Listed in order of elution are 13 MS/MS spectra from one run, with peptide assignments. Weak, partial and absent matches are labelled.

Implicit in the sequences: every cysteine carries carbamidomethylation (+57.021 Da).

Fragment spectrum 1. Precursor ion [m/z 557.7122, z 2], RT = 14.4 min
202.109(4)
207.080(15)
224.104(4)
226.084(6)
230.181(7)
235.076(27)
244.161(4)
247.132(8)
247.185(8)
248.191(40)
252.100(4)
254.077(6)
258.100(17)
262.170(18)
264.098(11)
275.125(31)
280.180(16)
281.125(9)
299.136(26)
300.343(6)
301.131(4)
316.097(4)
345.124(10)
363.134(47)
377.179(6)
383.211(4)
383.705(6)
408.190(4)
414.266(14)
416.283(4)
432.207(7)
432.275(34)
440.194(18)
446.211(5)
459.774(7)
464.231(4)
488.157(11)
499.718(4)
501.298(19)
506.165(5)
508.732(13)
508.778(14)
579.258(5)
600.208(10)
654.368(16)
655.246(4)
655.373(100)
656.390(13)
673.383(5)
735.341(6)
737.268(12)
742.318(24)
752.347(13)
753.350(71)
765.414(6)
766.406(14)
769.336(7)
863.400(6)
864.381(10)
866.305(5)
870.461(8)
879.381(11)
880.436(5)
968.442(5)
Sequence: HHYDS(+79.97)DEK(+4.03) (99%)
Elemental formula: C43H56[2H]4N13O20P
Mass error: +2.9 ppm
Cleavages seen: 2 of 7
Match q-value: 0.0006
Peak labels: 247.132 is a2 | 262.170 is y2-H2O | 275.125 is b2 | 280.180 is y2 | 440.194 is y7-H3PO4^2 | 464.231 is y4-H3PO4 | 579.258 is y5-H3PO4 | 737.268 is b6-H3PO4 | 742.318 is y6-H3PO4 | 866.305 is b7-H3PO4 | 879.381 is y7-H3PO4

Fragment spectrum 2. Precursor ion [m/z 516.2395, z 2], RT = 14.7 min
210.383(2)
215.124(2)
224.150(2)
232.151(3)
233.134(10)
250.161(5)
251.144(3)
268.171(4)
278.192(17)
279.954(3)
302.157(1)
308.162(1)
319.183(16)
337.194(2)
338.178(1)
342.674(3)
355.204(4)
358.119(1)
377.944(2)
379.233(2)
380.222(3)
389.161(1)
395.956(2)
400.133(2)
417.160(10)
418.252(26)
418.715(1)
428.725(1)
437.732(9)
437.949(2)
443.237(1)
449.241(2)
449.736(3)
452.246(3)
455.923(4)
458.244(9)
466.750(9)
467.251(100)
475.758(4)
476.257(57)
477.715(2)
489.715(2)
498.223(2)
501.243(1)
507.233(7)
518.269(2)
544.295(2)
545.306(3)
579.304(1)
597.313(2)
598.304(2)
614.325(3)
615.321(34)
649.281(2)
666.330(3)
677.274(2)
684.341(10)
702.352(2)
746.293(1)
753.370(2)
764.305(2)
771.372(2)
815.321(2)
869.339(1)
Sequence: SR(+6.02)S(+79.97)PYSSR(+6.02) (99%)
Elemental formula: C26[13C]12H63N14O17P
Mass error: +0.8 ppm
Cleavages seen: 5 of 7
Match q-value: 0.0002
Peak labels: 232.151 is b2-H2O | 233.134 is b2-NH3 | 250.161 is b2 | 251.144 is y2-NH3 | 268.171 is y2 | 308.162 is y5^2 | 319.183 is b3-H3PO4 | 337.194 is y3-H2O | 338.178 is y3-NH3 | 342.674 is y6-H3PO4^2 | 355.204 is y3 | 389.161 is a3 | 400.133 is b3-NH3 | 417.160 is b3 | 467.251 is precursor-H3PO4^2 | 501.243 is y4-NH3 | 507.233 is precursor-H2O^2 | 518.269 is y4 | 579.304 is b5-H3PO4 | 597.313 is y5-H2O | 615.321 is y5 | 649.281 is a5 | 666.330 is b6-H3PO4 | 677.274 is b5 | 684.341 is y6-H3PO4 | 746.293 is b6-H2O | 753.370 is b7-H3PO4 | 764.305 is b6

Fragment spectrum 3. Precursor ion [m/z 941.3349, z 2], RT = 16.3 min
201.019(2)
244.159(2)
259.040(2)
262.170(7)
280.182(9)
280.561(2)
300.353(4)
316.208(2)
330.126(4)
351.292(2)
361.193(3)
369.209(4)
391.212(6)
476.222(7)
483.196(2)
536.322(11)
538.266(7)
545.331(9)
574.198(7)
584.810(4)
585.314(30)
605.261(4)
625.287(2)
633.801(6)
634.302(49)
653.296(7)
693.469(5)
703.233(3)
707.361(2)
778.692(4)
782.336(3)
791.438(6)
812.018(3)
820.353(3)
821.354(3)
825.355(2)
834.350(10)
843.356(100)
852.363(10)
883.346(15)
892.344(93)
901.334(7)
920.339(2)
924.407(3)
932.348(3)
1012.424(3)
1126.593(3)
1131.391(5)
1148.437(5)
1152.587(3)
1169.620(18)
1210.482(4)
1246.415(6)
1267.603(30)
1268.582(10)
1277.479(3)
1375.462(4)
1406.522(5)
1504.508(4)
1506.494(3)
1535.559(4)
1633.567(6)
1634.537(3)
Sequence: R(+6.02)S(+79.97)EDES(+79.97)ETEDEEEK(+4.03) (95%)
Elemental formula: C59[13C]6H100[2H]4N18O42P2
Mass error: +3.7 ppm
Cleavages seen: 8 of 13
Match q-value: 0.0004
Peak labels: 262.170 is y2-H2O | 280.182 is y2 | 330.126 is b2 | 361.193 is b3-H3PO4 | 391.212 is y3-H2O | 476.222 is b4-H3PO4 | 538.266 is y4 | 574.198 is b4 | 605.261 is b5-H3PO4 | 653.296 is y5 | 703.233 is b5 | 782.336 is y6 | 892.344 is precursor-H3PO4^2 | 1012.424 is y8 | 1131.391 is b9-H3PO4 | 1210.482 is y10-H3PO4 | 1246.415 is b10-H3PO4 | 1375.462 is b11-H3PO4 | 1504.508 is b12-H3PO4 | 1633.567 is b13-H3PO4

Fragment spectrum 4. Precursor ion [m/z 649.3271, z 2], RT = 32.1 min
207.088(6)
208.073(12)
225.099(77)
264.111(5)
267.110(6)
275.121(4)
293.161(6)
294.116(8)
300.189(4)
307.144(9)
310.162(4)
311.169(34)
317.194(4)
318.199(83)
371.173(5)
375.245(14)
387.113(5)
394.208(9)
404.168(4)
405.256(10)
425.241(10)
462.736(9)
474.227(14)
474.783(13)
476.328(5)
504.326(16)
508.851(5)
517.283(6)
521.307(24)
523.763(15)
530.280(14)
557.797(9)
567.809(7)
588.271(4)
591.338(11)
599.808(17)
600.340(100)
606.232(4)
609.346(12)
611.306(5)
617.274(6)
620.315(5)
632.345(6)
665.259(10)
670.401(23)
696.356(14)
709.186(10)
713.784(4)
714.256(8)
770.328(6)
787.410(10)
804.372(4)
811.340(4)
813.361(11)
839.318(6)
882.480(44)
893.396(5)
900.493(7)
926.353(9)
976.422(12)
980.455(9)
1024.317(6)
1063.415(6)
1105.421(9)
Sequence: LER(+6.02)VPS(+79.97)PDHR(+6.02) (50%)
Peak labels: 300.189 is y2-H2O | 318.199 is y2 | 405.256 is b3 | 476.328 is a4 | 504.326 is b4 | 530.280 is y4 | 600.340 is precursor-H3PO4^2 | 670.401 is b6-H3PO4 | 696.356 is y6-H3PO4 | 882.480 is b8-H3PO4 | 893.396 is y7 | 980.455 is b8

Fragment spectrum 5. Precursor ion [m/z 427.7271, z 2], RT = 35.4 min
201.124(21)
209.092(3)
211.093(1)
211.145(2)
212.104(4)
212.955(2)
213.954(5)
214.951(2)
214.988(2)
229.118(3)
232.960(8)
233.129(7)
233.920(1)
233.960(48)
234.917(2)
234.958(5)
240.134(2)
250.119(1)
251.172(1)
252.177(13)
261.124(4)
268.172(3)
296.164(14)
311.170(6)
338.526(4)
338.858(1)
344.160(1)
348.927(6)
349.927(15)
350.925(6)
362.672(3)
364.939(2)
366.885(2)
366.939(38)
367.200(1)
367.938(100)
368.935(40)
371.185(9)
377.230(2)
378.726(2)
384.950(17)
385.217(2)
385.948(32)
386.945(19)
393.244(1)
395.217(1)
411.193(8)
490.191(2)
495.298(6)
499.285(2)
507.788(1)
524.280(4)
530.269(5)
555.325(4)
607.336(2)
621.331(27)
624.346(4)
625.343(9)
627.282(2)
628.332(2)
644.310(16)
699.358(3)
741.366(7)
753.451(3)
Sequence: LPNYDAR(+6.02) (80%)
Peak labels: 211.145 is b2 | 252.177 is y2 | 362.672 is y6-NH3^2 | 367.200 is y3 | 371.185 is y6^2 | 530.269 is y4 | 627.282 is y5-NH3 | 644.310 is y5 | 741.366 is y6

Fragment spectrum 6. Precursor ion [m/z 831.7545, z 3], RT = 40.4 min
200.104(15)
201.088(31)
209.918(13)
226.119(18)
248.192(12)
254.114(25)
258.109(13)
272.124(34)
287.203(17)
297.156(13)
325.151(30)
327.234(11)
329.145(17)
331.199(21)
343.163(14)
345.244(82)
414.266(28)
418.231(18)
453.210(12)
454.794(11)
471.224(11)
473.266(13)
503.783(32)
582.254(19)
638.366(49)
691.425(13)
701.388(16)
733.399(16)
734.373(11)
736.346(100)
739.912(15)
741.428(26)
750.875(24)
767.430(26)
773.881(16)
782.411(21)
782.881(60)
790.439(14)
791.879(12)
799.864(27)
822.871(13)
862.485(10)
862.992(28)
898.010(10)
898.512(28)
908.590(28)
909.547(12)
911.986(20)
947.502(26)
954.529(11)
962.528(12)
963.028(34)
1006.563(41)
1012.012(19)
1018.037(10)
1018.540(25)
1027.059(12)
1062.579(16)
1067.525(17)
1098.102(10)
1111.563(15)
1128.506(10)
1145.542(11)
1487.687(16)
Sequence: EAAAQEAGADTPGK(+4.03)GEPPAPK(+4.03)S(+79.97)PPK(+4.03) (99%)
Elemental formula: C103H154[2H]12N29O40P
Mass error: +3.2 ppm
Cleavages seen: 12 of 24
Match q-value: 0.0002
Peak labels: 200.104 is internal-AQ | 201.088 is b2 | 248.192 is y2 | 254.114 is b3-H2O | 258.109 is internal-QE | 272.124 is b3 | 287.203 is internal-PGK(+4.03) | 325.151 is b4-H2O | 327.234 is y3-H2O | 329.145 is internal-AQE | 343.163 is b4 | 345.244 is y3 | 414.266 is y4-H3PO4 | 453.210 is b5-H2O | 454.794 is y9-H3PO4^2 | 471.224 is b5 | 473.266 is internal-PGK(+4.03)GE | 503.783 is y9^2 | 582.254 is b6-H2O | 739.912 is y14^2 | 741.428 is y6 | 790.439 is y15^2 | 862.992 is y18-H3PO4^2 | 898.512 is y19-H3PO4^2 | 908.590 is y9-H3PO4 | 911.986 is y18^2 | 947.502 is y19^2 | 963.028 is y20-H3PO4^2 | 1006.563 is y9 | 1012.012 is y20^2 | 1027.059 is y21-H3PO4^2 | 1062.579 is y22-H3PO4^2 | 1067.525 is y21-NH3^2 | 1098.102 is y23-H3PO4^2 | 1111.563 is y22^2 | 1487.687 is b16

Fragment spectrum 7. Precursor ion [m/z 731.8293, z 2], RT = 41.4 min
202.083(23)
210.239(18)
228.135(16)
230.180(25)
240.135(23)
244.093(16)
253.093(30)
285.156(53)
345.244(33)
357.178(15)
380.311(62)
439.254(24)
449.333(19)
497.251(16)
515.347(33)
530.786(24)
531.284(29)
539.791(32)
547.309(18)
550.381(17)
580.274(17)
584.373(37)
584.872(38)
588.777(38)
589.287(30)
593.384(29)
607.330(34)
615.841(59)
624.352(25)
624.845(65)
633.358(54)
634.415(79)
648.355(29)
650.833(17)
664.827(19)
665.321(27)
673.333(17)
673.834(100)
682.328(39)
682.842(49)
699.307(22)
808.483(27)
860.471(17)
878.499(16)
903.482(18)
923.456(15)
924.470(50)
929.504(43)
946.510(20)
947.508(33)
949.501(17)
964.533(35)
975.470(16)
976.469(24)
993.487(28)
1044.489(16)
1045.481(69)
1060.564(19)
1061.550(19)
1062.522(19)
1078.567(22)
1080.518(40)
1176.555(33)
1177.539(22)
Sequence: GLNSS(+79.97)FETS(+79.97)PK(+4.03)K(+4.03) (98%)
Elemental formula: C56H85[2H]8N15O26P2
Mass error: +3.2 ppm
Cleavages seen: 5 of 11
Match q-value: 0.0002
Peak labels: 285.156 is b3 | 380.311 is y3 | 449.333 is y4-H3PO4 | 497.251 is y8-H3PO4^2 | 547.309 is y4 | 550.381 is y5-H3PO4 | 648.355 is y5 | 682.842 is precursor-H3PO4^2 | 924.470 is y7 | 993.487 is y8-H3PO4 | 1080.518 is y9-H3PO4

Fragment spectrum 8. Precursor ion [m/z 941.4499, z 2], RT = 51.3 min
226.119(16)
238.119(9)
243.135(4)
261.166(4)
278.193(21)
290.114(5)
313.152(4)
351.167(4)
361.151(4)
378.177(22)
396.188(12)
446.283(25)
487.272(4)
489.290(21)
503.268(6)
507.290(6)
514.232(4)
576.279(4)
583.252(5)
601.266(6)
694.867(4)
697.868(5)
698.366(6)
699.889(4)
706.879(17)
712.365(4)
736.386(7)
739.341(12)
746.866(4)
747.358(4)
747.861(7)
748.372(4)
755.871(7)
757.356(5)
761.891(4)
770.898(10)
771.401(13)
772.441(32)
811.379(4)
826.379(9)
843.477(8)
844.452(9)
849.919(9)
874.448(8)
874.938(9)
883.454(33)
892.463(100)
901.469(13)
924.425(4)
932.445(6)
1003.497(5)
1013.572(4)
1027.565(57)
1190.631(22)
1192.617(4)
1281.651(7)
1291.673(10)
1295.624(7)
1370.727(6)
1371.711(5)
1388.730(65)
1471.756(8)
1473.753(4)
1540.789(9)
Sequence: GPAST(+79.97)PTYSPAPTQPAPR(+6.02) (99%)
Elemental formula: C73[13C]6H123N22O29P
Mass error: +4.6 ppm
Cleavages seen: 10 of 17
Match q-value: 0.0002
Peak labels: 226.119 is b3 | 261.166 is y2-NH3 | 278.193 is y2 | 313.152 is b4 | 396.188 is b5-H3PO4 | 446.283 is y4 | 694.867 is y13^2 | 736.386 is y14-H3PO4^2 | 757.356 is b8-H3PO4 | 772.441 is y7 | 843.477 is y8 | 892.463 is precursor-H3PO4^2 | 932.445 is precursor-H2O^2 | 1027.565 is y10 | 1190.631 is y11 | 1291.673 is y12 | 1370.727 is y13-H2O | 1371.711 is y13-NH3 | 1388.730 is y13 | 1471.756 is y14-H3PO4

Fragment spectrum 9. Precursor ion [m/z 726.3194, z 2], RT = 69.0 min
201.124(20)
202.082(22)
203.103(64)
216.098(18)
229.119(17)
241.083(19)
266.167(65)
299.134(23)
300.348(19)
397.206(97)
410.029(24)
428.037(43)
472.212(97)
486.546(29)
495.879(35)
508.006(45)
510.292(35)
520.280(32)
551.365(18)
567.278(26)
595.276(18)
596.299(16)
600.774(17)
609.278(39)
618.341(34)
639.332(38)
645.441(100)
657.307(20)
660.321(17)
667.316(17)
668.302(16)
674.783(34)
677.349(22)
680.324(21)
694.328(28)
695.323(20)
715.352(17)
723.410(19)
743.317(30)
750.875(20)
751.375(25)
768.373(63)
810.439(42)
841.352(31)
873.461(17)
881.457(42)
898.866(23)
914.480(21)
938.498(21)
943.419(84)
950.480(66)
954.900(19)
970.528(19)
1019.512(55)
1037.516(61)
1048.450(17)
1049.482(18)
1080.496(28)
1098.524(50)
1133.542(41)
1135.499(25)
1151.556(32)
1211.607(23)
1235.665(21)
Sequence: TTNSS(+79.97)LEEIMDK(+4.03) (98%)
Elemental formula: C55H91[2H]4N14O27PS
Mass error: +2.9 ppm
Cleavages seen: 9 of 11
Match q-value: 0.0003
Peak labels: 203.103 is b2 | 266.167 is y2 | 299.134 is b3-H2O | 397.206 is y3 | 510.292 is y4 | 639.332 is y5 | 768.373 is y6 | 881.457 is y7 | 950.480 is y8-H3PO4 | 1037.516 is y9-H3PO4 | 1048.450 is y8 | 1135.499 is y9 | 1151.556 is y10-H3PO4

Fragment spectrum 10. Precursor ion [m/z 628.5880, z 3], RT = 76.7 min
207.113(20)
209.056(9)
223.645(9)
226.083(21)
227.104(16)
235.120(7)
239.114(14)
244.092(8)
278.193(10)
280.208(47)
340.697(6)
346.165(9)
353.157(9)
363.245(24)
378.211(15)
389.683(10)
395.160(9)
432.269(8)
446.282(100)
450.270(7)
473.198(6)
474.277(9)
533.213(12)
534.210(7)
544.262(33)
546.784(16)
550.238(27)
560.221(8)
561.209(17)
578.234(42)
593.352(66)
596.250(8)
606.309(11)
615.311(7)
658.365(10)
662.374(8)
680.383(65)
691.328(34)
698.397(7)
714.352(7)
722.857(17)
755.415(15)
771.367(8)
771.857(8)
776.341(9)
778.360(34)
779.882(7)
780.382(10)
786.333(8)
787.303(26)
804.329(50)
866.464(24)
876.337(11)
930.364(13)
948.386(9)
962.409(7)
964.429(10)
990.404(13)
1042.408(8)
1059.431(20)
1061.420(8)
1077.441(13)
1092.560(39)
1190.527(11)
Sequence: ENNTHPEWSFT(+79.97)T(+79.97)VR(+6.02) (95%)
Elemental formula: C69[13C]6H110N22O31P2
Mass error: +2.0 ppm
Cleavages seen: 5 of 13
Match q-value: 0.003
Peak labels: 226.083 is b2-H2O | 244.092 is b2 | 280.208 is y2 | 346.165 is y5-H3PO4^2 | 353.157 is internal-NTH | 363.245 is y3-H3PO4 | 389.683 is y6-H3PO4^2 | 395.160 is y5^2 | 544.262 is y4-H3PO4 | 550.238 is internal-HPEW | 578.234 is b5-H2O | 596.250 is b5 | 691.328 is y5-H3PO4 | 771.857 is y12-H3PO4^2 | 778.360 is y6-H3PO4 | 804.329 is b7-H2O | 876.337 is y6 | 964.429 is y7-H3PO4 | 990.404 is b8-H2O | 1077.441 is b9-H2O | 1190.527 is y9-H3PO4

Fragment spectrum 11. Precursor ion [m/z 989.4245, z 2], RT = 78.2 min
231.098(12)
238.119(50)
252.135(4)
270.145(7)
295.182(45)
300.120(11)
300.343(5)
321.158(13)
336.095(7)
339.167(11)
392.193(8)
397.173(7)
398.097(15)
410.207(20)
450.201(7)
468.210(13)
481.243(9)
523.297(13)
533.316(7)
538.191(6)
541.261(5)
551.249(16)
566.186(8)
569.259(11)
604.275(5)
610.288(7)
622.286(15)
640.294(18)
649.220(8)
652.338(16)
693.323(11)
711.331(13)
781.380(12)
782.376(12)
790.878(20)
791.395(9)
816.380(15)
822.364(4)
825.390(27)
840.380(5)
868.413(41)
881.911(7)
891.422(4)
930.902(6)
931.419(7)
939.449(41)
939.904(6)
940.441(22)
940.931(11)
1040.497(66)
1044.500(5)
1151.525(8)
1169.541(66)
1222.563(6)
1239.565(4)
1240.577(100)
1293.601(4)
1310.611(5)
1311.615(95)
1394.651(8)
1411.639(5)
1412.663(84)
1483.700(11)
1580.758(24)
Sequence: TES(+79.97)PATAAETASEELDNR(+6.02) (99%)
Elemental formula: C69[13C]6H123N22O38P
Mass error: +1.9 ppm
Cleavages seen: 15 of 17
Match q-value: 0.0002
Peak labels: 231.098 is b2 | 252.135 is internal-PAT-H2O | 270.145 is internal-PAT | 295.182 is y2 | 300.120 is b3-H3PO4 | 336.095 is internal-S(+79.97)PA | 397.173 is b4-H3PO4 | 398.097 is b3 | 410.207 is y3 | 468.210 is b5-H3PO4 | 523.297 is y4 | 538.191 is a5 | 541.261 is internal-PATAAE | 566.186 is b5 | 569.259 is b6-H3PO4 | 640.294 is b7-H3PO4 | 649.220 is b6-H2O | 652.338 is y5 | 711.331 is b8-H3PO4 | 781.380 is y6 | 790.878 is y15^2 | 825.390 is y16-H3PO4^2 | 840.380 is b9-H3PO4 | 868.413 is y7 | 939.449 is y8 | 940.441 is precursor-H3PO4^2 | 1040.497 is y9 | 1151.525 is y10-H2O | 1169.541 is y10 | 1222.563 is y11-H2O | 1240.577 is y11 | 1293.601 is y12-H2O | 1311.615 is y12 | 1394.651 is y13-H2O | 1412.663 is y13 | 1483.700 is y14 | 1580.758 is y15

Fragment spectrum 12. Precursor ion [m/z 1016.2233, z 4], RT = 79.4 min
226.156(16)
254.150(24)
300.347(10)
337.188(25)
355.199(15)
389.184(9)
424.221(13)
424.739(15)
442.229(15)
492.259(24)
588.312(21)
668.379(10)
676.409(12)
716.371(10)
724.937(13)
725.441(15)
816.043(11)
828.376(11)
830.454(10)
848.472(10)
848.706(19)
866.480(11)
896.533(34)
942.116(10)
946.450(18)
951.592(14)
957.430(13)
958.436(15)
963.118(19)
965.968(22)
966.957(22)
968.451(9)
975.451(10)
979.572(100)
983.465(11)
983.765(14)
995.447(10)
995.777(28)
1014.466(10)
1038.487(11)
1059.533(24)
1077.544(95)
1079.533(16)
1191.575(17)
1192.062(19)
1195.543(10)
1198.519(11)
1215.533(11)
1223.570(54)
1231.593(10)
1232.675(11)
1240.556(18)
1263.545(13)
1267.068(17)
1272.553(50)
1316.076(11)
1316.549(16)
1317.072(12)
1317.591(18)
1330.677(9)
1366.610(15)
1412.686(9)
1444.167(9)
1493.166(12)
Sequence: T(+79.97)PPR(+6.02)DLPTIPGVTSPSSDEPPM(+15.99)EASQSHLR(+6.02)NS(+79.97)PEDK(+4.03) (45%) / T(+79.97)PPR(+6.02)DLPTIPGVTSPSSDEPPM(+15.99)EASQS(+79.97)HLR(+6.02)NSPEDK(+4.03) (5%) / T(+79.97)PPR(+6.02)DLPTIPGVTSPSSDEPPM(+15.99)EAS(+79.97)QSHLR(+6.02)NSPEDK(+4.03) (5%)
Positional isomers that this scan does not fully resolve.
Peak labels (first sequence): 254.150 is internal-PGV | 355.199 is internal-PGVT | 442.229 is internal-PGVTS | 492.259 is y4 | 668.379 is b6-H3PO4 | 716.371 is b13^2 | 848.706 is y22^3 | 866.480 is b8-H3PO4 | 946.450 is b8-H2O | 957.430 is y16-H2O^2 | 965.968 is y17-H3PO4^2 | 979.572 is b9-H3PO4 | 995.777 is y27^3 | 1059.533 is b9-H2O | 1077.544 is b9 | 1223.570 is y22-H3PO4^2 | 1240.556 is y22-CH4SO^2 | 1263.545 is y22-H2O^2 | 1267.068 is y23-H3PO4^2 | 1272.553 is y22^2 | 1316.076 is y23^2 | 1317.591 is y24-H3PO4^2 | 1330.677 is b12 | 1366.610 is y24^2 | 1444.167 is y27-H3PO4^2 | 1493.166 is y27^2

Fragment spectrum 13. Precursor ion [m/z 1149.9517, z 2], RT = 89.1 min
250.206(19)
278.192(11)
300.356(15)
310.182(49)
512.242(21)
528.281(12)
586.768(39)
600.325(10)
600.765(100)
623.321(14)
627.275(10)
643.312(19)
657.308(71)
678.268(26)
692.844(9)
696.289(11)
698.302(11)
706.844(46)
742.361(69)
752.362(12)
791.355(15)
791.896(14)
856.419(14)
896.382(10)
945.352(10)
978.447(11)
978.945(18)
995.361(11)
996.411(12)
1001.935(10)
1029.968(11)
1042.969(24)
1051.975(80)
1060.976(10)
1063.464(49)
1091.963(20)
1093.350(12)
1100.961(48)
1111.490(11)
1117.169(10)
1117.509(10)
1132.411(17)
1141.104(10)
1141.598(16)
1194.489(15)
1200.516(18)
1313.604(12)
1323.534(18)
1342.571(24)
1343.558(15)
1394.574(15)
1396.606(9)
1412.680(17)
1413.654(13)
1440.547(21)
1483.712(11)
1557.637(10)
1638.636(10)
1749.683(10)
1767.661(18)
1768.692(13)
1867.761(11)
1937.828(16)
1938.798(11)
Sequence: TPLSFTNPLHS(+79.97)DDS(+79.97)DSDER(+6.02) (90%)
Elemental formula: C82[13C]6H135N25O43P2
Mass error: +2.9 ppm
Cleavages seen: 3 of 18
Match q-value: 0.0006
Peak labels: 310.182 is y2 | 512.242 is y4 | 528.281 is b5-H2O | 627.275 is y5 | 696.289 is y6-H3PO4 | 945.352 is y16-H3PO4^2 | 995.361 is b17^2 | 1093.350 is y9-H3PO4 | 1100.961 is precursor-H3PO4^2 | 1440.547 is y12-H3PO4

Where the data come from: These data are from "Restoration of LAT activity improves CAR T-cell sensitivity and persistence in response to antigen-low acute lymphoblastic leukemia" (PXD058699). Sample organism: Homo sapiens. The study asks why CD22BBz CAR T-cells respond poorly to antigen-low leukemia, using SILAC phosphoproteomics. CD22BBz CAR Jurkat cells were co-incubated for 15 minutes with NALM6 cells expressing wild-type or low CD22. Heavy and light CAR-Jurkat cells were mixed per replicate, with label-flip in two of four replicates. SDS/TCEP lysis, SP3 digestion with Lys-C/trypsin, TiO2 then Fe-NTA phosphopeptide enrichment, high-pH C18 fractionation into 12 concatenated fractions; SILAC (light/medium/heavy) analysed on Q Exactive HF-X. The proteins had been digested by trypsin. Fragmentation: HCD; instrument: Q Exactive HF-X.